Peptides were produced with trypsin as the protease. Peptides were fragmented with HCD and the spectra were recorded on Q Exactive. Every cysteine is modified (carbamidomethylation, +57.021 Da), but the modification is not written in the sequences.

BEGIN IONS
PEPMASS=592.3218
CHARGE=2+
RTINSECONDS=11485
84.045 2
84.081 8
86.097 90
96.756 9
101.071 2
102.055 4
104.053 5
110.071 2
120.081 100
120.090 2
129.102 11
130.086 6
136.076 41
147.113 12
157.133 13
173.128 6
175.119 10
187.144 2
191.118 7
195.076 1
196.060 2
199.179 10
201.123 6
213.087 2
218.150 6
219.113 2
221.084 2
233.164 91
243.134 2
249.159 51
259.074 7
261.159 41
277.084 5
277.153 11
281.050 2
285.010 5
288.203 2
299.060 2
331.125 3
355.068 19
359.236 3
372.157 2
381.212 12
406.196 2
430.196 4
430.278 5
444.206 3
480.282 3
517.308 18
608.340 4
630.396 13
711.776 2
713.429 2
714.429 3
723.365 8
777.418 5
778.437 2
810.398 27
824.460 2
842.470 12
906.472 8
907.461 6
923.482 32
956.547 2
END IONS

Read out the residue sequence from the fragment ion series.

The precursor m/z of 592.3218 at charge 2+ translates to a neutral mass of 1182.629 Da.

y series, read from the C-terminus, beginning at water plus a proton (19.018):
y1 147.113: +128.095 = K
y2 218.150: +71.037 = A
y3 381.212: +163.062 = Y
y4 480.282: +99.070 = V
y5 608.340: +128.058 = Q
y6 723.365: +115.025 = D
y7 810.398: +87.033 = S
y8 923.482: +113.084 = L/I
Subtracting the last y ion from MH+: 260.15 = possibly F + L/I (order not shown)

These singly charged ions give only part of the sequence: [gap 260.15]LSDQVYAK. L stands for leucine or isoleucine, which have the same mass.

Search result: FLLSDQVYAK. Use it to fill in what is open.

260.15 Da is FL, whose residues add up to 260.152.
Total: 1182.628 Da calculated, 1182.629 Da from the precursor.

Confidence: 99%
Interpreted peaks:
84.05  immonium Q-NH3
84.08  immonium K-NH3
86.10  immonium L/I
101.07  immonium Q
120.08  immonium F
129.10  y1-H2O
130.09  y1-NH3
136.08  immonium Y
147.11  y1
201.12  y2-NH3
218.15  y2
233.16  a2
261.16  b2
331.13  SDQ internal
381.21  y3
430.20  SDQV internal
444.21  LSDQ internal
480.28  y4
608.34  y5
723.37  y6
810.40  y7
923.48  y8
Probable co-eluting peptide: YIEM(ox)ISAAIR, 2+, precursor 591.81. Ions: y1 175.12, b2 277.15, y2 288.20, b3 406.20, y4 430.28, y5 517.31, y6 630.40, y8 906.47